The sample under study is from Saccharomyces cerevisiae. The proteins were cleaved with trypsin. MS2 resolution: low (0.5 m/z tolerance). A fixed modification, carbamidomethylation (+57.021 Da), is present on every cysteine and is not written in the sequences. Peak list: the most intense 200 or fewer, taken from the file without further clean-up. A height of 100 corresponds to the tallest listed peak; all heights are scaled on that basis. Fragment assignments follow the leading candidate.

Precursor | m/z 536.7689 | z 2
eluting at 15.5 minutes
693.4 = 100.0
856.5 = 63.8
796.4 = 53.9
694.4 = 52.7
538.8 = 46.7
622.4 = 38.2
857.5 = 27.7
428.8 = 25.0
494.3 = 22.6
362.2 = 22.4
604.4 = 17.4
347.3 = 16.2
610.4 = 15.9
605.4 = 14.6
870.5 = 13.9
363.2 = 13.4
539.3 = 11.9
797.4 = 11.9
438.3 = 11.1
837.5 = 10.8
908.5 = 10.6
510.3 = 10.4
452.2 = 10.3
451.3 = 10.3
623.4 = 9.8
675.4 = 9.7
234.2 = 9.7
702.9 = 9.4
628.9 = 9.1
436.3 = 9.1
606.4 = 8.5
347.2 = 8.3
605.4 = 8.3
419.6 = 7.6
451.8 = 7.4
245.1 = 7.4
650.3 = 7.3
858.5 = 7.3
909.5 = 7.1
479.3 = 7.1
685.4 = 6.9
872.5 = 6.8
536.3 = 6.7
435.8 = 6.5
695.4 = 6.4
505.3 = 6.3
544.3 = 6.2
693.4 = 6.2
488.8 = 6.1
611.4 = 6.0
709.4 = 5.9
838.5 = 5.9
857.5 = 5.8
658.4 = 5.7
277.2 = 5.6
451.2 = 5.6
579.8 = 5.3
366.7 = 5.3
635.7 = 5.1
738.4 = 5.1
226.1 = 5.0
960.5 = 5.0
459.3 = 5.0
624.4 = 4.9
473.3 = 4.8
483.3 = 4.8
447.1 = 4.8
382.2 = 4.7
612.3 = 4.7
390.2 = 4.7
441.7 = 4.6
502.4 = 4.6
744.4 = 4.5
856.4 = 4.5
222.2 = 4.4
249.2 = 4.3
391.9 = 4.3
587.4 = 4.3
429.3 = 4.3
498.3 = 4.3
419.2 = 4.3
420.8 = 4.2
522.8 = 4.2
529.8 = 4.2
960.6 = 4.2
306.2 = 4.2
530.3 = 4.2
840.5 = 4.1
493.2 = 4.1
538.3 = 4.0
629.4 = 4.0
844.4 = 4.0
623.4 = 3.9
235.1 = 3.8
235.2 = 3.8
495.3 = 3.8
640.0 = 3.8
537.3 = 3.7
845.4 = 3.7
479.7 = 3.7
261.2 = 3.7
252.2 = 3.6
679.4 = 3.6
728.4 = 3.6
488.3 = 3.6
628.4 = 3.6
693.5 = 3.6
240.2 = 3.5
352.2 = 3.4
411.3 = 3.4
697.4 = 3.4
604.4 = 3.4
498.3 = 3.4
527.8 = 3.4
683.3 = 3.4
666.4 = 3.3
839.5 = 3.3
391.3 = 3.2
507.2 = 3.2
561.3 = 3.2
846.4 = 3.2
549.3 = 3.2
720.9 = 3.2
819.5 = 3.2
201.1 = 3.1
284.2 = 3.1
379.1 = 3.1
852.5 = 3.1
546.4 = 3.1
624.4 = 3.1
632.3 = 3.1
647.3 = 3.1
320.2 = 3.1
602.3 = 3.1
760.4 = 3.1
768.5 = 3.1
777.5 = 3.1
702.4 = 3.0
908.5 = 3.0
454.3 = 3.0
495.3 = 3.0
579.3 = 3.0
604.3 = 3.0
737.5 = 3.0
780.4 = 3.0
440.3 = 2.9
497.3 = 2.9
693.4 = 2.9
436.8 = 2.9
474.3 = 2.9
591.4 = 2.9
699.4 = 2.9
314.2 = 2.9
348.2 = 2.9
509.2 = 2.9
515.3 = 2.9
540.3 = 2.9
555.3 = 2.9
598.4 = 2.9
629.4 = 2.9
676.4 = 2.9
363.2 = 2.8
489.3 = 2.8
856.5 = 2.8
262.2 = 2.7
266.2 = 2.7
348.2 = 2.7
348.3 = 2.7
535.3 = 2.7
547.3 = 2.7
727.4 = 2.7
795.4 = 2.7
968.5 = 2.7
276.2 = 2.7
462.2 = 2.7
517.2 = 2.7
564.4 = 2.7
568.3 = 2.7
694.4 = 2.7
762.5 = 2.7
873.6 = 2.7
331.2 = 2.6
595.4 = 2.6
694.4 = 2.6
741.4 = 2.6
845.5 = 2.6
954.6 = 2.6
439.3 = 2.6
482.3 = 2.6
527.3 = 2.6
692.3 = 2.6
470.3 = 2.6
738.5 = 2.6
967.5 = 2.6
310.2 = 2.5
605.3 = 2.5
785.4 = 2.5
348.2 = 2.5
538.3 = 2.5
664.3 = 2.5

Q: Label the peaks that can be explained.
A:
  234.2 y(2)
  347.3 y(3)
  352.2 a(3)
  362.2 b(3)-H2O
  363.2 b(3)-H2O isotope
  428.8 y(7)(2+)
  451.3 b(4)
  494.3 y(4)
  495.3 y(4) isotope
  561.3 b(5)-H2O
  579.3 b(5)
  604.4 y(5)-H2O
  622.4 y(5)
  623.4 y(5) isotope
  675.4 y(6)-H2O
  693.4 y(6)
  856.5 y(7)
  857.5 y(7) isotope

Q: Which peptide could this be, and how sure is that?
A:
* DTYAQFLSK - high, 99%

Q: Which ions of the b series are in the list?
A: b4 and b5.

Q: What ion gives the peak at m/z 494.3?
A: m/z 494.3 is labelled y(4), which refers to the last 4 residues (FLSK), charge 1+.

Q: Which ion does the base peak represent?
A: The ion y(6) gives the peak at m/z 693.4; it corresponds to the last 6 residues (AQFLSK), charge 1+.